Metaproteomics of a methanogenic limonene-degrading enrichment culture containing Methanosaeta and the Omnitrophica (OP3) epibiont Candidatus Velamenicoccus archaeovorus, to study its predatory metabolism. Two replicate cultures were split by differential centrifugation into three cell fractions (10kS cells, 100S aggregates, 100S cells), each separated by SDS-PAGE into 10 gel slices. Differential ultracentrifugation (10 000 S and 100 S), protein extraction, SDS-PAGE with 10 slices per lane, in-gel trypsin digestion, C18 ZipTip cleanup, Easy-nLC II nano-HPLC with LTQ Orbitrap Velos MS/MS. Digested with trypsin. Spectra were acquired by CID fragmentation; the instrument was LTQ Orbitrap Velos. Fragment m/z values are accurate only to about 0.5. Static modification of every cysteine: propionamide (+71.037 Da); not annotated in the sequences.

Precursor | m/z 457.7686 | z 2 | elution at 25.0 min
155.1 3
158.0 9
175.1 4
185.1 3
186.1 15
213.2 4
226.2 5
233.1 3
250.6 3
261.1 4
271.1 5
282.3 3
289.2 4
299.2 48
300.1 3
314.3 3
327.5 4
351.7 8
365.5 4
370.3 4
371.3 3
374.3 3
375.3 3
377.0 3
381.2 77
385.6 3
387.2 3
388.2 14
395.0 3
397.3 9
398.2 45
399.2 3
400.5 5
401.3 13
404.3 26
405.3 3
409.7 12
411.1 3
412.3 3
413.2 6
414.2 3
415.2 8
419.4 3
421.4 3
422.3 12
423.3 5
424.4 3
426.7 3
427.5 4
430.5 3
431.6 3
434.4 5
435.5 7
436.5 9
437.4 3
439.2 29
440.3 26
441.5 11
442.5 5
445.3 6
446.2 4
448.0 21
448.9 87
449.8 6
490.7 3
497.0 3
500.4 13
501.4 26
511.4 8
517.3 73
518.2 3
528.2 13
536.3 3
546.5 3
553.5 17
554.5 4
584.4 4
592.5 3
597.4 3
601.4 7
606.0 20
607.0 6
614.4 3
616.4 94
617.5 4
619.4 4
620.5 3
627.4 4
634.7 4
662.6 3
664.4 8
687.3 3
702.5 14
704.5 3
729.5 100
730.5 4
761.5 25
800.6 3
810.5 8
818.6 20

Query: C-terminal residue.
Lysine, K.

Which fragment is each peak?
729.5 -> y(7), 616.4 -> y(6), 448.9 -> precursor-18^2, 381.2 -> b(4)-17, 517.3 -> y(5), 299.2 -> b(3), 398.2 -> b(4), 404.3 -> y(4), 186.1 -> b(2), 500.4 -> y(5)-17, 158.0 -> a(2), 511.4 -> b(5), 271.1 -> a(3), 730.5 -> y(7)+i, 617.5 -> y(6)+i, 399.2 -> b(4)+i, 387.2 -> y(4)-17, 800.6 -> y(8), 405.3 -> y(4)+i, 518.2 -> y(5)+i

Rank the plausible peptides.
NALVIGAEK
Match probability: 98%
Could also be: none in contention